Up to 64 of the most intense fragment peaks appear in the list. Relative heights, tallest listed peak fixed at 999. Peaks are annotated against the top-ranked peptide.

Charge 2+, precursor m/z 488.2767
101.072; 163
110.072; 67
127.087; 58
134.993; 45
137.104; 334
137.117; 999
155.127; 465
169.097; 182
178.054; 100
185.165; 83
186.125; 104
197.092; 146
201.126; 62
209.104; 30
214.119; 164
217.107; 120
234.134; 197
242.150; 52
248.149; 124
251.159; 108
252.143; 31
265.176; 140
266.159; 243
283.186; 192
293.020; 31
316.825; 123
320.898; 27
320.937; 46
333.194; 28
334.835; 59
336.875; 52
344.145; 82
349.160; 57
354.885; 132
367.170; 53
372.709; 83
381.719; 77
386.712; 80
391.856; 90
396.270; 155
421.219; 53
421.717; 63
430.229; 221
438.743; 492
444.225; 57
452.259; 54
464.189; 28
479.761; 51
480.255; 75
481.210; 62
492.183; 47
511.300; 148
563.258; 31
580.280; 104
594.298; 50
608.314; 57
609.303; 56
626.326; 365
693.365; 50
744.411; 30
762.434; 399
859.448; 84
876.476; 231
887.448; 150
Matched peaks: {"155.127": "y1 +K(+8.01)", "283.186": "y2 +Q", "396.270": "y3 +I", "511.300": "y4 +D", "626.326": "y5 +D", "762.434": "y6 +K(+8.01)", "381.719": "y6++", "876.476": "y7 +N", "438.743": "y7++", "214.119": "b2 +VN", "580.280": "b5 +K(+8.01)DD", "693.365": "b6 +I", "137.117": "y1-H2O", "265.176": "y2-H2O", "266.159": "y2-NH3", "608.314": "y5-H2O", "609.303": "y5-NH3", "859.448": "y7-NH3", "430.229": "y7-NH3++", "197.092": "b2-NH3", "563.258": "b5-NH3", "186.125": "a2", "479.761": "parent-NH3++", "242.150": "IQ internal", "251.159": "NK(+8.01) internal", "252.143": "K(+8.01)D internal", "344.145": "DDI internal", "367.170": "K(+8.01)DD internal", "480.255": "K(+8.01)DDI internal", "101.072": "immonium Q"}
Peptide: VNK(+8.01)DDIQK(+8.01)
Confidence: 99%
Other possibilities: none close
PTMs: a heavy SILAC label on K3 and a heavy SILAC label on K8; Molecular formula: C28[13C]12H70N8[15N]4O15; Theoretical neutral mass: 974.5368 Da; Intensity explained: 66%; Bond coverage: 7 of 7; Order not shown by the fragments: none

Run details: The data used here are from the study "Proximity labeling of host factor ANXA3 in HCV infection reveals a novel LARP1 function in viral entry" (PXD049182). Sample conditions: organism: Homo sapiens; hepatitis C virus; strain: Huh7.5; material: cell lysate streptavidin pull-down; extract: biotinylated proteins, streptavidin enrichment, in-gel trypsin digest. Protease for the digest: trypsin. How were the spectra acquired? On Q Exactive, using HCD.